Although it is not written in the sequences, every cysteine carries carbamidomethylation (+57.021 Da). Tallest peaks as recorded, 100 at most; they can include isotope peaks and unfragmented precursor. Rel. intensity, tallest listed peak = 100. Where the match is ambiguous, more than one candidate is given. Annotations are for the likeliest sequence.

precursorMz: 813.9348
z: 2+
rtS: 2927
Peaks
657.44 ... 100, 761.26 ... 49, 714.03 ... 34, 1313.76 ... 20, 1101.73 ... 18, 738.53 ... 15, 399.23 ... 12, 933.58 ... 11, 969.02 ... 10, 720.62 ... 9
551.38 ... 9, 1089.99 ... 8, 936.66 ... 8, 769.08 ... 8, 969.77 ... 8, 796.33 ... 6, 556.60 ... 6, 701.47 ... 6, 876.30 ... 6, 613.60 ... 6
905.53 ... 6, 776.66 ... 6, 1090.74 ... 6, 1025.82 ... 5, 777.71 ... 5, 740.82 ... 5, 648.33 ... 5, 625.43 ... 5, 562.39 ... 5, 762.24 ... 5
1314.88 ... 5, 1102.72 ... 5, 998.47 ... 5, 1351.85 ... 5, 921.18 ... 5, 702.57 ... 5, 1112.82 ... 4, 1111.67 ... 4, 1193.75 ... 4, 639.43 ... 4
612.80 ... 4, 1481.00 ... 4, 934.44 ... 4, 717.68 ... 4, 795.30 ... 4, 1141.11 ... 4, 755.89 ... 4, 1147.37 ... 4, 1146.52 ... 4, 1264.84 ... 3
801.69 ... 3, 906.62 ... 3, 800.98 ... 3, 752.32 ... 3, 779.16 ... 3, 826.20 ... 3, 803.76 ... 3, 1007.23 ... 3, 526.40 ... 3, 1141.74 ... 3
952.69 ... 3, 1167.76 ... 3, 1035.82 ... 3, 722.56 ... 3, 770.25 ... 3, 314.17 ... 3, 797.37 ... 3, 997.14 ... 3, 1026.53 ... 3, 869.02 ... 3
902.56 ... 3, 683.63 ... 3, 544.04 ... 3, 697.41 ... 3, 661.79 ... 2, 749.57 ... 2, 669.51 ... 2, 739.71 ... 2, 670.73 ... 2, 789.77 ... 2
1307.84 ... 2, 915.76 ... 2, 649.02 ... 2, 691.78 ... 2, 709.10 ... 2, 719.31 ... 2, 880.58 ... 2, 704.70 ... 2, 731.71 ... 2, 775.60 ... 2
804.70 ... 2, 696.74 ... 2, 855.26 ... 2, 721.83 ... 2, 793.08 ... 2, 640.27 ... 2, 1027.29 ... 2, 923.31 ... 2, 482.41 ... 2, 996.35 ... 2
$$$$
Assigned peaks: 314.17 (b(3)), 526.40 (b(5)), 551.38 (y(10)^2), 562.39 (y(5)), 657.44 (y(12)^2), 714.03 (y(13)^2), 722.56 (b(7)), 776.66 (y(7)), 905.53 (y(8)), 906.62 (y(8) M+1), 952.69 (b(9)), 1101.73 (y(10)), 1102.72 (y(10) M+1), 1193.75 (b(11)), 1264.84 (b(12)), 1313.76 (y(12)), 1314.88 (y(12) M+1), 1351.85 (b(13)), 1481.00 (b(14))
Leading candidate: SLLPDPVETLKASEQ - 99%
Mods: none
Formula: C71H119N17O26
Theoretical neutral mass: 1625.8512 Da
Precursor mass error: +2.4 ppm
Share of listed intensity explained: 39%
Bonds covered: 11 of 14
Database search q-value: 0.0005
Protein: Thiazole synthase (thiG, O31618)
Protein's organism: Bacillus subtilis
Neutral mass: 1625.855 Da
Specificity: one end was not made by the enzyme

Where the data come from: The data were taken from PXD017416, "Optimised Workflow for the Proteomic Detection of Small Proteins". Species: Bacillus subtilis subsp. subtilis str. 168. Sample details: strain: 168 trp+; material: cells (intracellular proteins); extract: Arg-C digest; method: LTQ Orbitrap Elite, CID. MS2 fragmentation method: CID. Fragment m/z values are accurate only to about 0.5.